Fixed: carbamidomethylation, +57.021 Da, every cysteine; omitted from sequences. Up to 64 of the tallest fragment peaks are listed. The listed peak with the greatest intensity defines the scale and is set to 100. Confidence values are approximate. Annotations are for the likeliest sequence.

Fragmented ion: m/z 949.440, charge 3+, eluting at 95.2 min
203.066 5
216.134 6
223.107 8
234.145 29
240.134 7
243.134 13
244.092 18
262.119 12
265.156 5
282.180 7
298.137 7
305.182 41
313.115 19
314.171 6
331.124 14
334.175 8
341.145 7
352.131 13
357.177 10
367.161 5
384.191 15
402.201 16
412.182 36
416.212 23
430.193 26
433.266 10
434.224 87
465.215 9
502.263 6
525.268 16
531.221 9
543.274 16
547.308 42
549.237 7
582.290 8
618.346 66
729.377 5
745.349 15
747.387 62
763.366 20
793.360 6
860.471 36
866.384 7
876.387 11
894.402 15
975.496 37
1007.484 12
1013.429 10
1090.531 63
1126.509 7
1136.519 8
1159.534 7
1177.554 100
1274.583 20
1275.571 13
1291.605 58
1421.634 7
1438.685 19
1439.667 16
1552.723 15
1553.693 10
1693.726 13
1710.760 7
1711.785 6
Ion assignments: 203.066 (int DS); 216.134 (y2-H2O+); 234.145 (y2+); 243.134 (int LE); 244.092 (b3+); 262.119 (int NF); 265.156 (y5-H2O++); 305.182 (y3+); 313.115 (b4-H2O+); 314.171 (int LEA); 331.124 (b4+); 334.175 (int LGY); 352.131 (int GYM); 402.201 (a5+); 412.182 (b5-H2O+); 416.212 (y4-H2O+); 430.193 (b5+); 434.224 (y4+); 465.215 (int LGYM); 525.268 (b6-H2O+); 543.274 (b6+); 547.308 (y5+); 582.290 (b7-H2O+); 618.346 (y6+); 729.377 (y7-H2O+); 745.349 (b8-H2O+); 747.387 (y7+); 763.366 (b8+); 860.471 (y8+); 876.387 (b9-H2O+); 894.402 (b9+); 975.496 (y9+); 1007.484 (b10+); 1090.531 (y10+); 1136.519 (b11+); 1177.554 (y11+); 1274.583 (y12-NH3+); 1291.605 (y12+); 1421.634 (y13-NH3+); 1552.723 (y14+)
Leading candidate: AGDSVLGYMLEGTNFNSDDLEAIEASK (99%)
Theoretical neutral mass: 2845.2964 Da; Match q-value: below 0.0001; Species: Sordaria macrospora; Precursor neutral mass: 2845.298 Da

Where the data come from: The sample was sourced from Sordaria macrospora. The enzyme used for digestion was trypsin.